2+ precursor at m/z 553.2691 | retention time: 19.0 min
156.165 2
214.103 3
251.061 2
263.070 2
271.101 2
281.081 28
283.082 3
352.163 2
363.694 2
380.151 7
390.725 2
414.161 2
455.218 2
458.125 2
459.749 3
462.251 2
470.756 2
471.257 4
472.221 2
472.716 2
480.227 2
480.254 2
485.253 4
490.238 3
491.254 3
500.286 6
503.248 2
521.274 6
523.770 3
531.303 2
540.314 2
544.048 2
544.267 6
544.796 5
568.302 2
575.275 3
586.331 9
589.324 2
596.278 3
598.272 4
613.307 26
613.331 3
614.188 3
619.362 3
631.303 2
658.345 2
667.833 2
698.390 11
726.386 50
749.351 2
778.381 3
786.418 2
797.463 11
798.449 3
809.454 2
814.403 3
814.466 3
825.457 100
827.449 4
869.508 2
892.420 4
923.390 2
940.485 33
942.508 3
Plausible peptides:
1) NVRDQLVDM(ox): 0.99
Mods: oxidation on M9
Precursor error: +0.3 ppm
Cleavages seen: 6 of 8
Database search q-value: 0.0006
Measured neutral mass: 1104.524 Da
Peptide ends: one end was not made by the enzyme
Order taken from the database: N1-V2, R3-D4
Interpreted peaks:
- 263.070: y2-18
- 281.081: y2
- 363.694: b6^2
- 380.151: y3
- 485.253: b4
- 521.274: prec-64^2
- 544.267: prec-18^2
- 596.278: b5-17
- 613.307: b5
- 698.390: a6
- 726.386: b6
- 797.463: a7
- 825.457: b7
- 892.420: y7
- 940.485: b8

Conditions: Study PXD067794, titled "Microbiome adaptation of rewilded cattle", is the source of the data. The sample derives from Bos taurus. Sample details: material: feces; setting: rewilded free-ranging herd, forest and coastal foraging; extract: microbial cell protein, in-gel tryptic digest. Peptides were produced with trypsin as the protease. The mass spectrometer used for acquisition was timsTOF Pro.